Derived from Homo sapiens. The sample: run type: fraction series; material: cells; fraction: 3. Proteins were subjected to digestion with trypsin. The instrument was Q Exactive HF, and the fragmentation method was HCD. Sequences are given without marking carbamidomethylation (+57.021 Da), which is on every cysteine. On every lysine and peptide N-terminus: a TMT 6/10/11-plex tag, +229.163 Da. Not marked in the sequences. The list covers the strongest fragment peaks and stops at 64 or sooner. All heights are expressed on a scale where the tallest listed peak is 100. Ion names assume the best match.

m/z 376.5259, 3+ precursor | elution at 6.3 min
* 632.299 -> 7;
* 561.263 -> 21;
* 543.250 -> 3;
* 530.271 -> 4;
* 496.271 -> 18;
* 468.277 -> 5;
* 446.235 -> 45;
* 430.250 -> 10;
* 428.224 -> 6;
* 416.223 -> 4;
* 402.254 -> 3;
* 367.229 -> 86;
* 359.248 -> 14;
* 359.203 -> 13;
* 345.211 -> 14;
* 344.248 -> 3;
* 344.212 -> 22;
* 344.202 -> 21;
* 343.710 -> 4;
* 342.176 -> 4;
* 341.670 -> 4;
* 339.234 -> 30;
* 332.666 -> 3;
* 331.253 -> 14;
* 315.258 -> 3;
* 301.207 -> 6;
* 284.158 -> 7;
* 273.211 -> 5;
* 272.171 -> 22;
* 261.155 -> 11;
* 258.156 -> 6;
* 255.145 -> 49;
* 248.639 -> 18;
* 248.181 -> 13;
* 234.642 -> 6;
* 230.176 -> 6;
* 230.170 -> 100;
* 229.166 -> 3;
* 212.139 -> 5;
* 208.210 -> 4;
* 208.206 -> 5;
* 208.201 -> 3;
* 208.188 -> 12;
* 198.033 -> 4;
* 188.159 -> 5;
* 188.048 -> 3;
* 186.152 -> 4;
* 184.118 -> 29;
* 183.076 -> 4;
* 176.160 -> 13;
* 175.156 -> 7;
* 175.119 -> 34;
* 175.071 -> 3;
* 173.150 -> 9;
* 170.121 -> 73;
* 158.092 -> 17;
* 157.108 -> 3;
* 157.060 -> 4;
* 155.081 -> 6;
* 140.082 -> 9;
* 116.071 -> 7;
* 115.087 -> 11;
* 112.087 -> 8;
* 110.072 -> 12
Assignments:
110.072: imm. H
112.087: imm. R-NH3
157.060: SS-H2O internal
157.108: y1-H2O
158.092: y1-NH3
175.071: SS internal
175.119: y1
184.118: b1^2+
230.170: cleaved tag
248.639: b2^2+
255.145: y2-NH3
272.171: y2
284.158: b3^2+
332.666: b4-H2O^2+
339.234: a1
341.670: b4^2+
342.176: y3-NH3
359.203: y3
367.229: b1
428.224: y4-H2O
446.235: y4
468.277: a2
496.271: b2
543.250: y5-H2O
561.263: y5
632.299: y6
Putative peptide: HEADSSPR, probability 0.99
Chemical formula: C43[13C]4H75N14[15N]O17
Calculated monoisotopic mass: 1126.5570 Da
Protein: HCLS1-associated protein X-1 (HAX1, O00165)
Taxon: Homo sapiens
Order not fixed by the main ion series: none